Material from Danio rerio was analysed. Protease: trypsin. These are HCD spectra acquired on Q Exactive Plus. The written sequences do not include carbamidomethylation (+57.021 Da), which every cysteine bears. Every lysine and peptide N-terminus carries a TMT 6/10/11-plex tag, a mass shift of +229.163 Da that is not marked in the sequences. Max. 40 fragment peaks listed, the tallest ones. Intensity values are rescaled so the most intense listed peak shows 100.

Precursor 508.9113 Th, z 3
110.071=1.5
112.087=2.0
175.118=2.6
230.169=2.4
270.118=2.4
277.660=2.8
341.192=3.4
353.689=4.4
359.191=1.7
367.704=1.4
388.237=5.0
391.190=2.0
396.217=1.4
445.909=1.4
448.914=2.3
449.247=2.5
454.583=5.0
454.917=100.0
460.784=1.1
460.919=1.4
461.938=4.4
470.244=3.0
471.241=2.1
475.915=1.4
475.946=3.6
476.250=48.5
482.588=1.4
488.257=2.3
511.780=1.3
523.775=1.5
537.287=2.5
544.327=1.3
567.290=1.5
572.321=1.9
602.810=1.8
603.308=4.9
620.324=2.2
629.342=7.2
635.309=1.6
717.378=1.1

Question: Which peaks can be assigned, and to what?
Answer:
175.118: y1
388.237: b2
572.321: b4
629.342: b5
341.192: y3-H3PO4
277.660: y5-H3PO4 2+
544.327: a4
476.250: precursor-H3PO4 3+
112.087: imm(R-NH3)
230.169: whole tag

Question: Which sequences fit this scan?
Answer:
1. SAPSGPM(ox)GRPS(ph)R - secure

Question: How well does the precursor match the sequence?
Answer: The theoretical m/z is 508.9112, which gives an error of +0.1 ppm.

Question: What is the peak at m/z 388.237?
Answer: At m/z 388.237: b2, corresponding to the first 2 residues (SA), charge 1+.